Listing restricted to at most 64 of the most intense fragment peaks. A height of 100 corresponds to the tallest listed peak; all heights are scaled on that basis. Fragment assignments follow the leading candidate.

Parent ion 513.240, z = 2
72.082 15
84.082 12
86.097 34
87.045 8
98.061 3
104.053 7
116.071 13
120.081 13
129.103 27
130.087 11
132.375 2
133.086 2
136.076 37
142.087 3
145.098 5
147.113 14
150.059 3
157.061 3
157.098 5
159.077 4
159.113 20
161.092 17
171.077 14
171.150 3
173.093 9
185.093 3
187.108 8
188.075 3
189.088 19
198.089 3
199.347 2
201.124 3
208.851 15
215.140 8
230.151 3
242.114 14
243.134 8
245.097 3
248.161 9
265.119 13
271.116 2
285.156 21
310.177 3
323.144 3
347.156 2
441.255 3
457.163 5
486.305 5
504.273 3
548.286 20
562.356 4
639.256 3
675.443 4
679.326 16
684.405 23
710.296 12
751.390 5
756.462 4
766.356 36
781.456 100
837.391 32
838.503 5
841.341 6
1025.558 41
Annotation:
147.113,y(1)
248.161,y(2)
548.286,y(5)
679.326,y(6)
766.356,y(7)
837.391,y(8)
189.088,b(2)
347.156,b(4)
129.103,y(1)-H2O
130.087,y(1)-NH3
230.151,y(2)-H2O
171.077,b(2)-H2O
242.114,b(3)-H2O
161.092,a(2)
84.082,immonium K-NH3
104.053,immonium M
Top candidate: STASMGGWTK 0.99
Mods: none
Calculated mass: 1024.4648 Da
Explained intensity: 34%
Cleavages seen: 6 of 9
From protein: Ubiquitin carboxyl-terminal hydrolase 54 (USP54, Q70EL1)

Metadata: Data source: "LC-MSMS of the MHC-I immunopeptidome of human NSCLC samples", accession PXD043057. Organism: Homo sapiens. Sample conditions: material: lung tumor tissue; clinical group: non-small cell lung carcinoma; extract: MHC class I immunoprecipitation (W6/32), eluted peptides. The peptides were analyzed without enzymatic digestion. Data were collected on orbitrap.